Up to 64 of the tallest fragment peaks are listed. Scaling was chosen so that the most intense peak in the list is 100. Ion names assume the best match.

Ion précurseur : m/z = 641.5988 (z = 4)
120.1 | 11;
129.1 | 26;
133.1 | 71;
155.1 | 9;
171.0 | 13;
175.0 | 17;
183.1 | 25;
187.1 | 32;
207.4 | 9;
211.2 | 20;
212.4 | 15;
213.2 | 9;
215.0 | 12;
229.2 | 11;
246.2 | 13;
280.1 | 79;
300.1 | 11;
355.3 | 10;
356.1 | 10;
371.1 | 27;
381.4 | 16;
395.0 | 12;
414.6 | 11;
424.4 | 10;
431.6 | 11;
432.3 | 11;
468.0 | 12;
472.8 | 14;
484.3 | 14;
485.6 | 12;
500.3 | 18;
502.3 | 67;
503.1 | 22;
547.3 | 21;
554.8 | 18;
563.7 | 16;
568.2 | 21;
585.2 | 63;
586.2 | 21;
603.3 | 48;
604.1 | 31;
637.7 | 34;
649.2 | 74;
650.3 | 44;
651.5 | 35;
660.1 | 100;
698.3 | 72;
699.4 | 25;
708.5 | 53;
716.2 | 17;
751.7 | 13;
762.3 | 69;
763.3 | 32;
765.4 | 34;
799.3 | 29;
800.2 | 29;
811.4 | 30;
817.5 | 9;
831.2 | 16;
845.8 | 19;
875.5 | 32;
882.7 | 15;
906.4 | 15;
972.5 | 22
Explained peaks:
660.1: b12++
649.2: y5
762.3: y6
502.3: y4
708.5: b13++
603.3: b11++
765.4: b14++
763.3: y6 M+1
875.5: y7
503.1: y4 M+1
175.0: y1
906.4: b8
472.8: b13+++
484.3: y4-H2O
First choice: LKDALLDHDLALPLC(+57.02)LLM(+15.99)AQQR 99%
Molecular formula: C112H191N31O33S2
Calculated monoisotopic mass: 2562.3662 Da
Intensity explained: 34%
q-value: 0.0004
Observed mass: 2562.366 Da
Stretches of unproven order: L1-H8, D9-A11, A19-Q21

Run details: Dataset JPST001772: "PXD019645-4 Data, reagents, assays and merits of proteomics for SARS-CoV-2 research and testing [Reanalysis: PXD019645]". Proteins were digested with trypsin. Measured on Orbitrap Fusion Lumos. Low-resolution MS/MS; allow 0.5 m/z on fragment masses.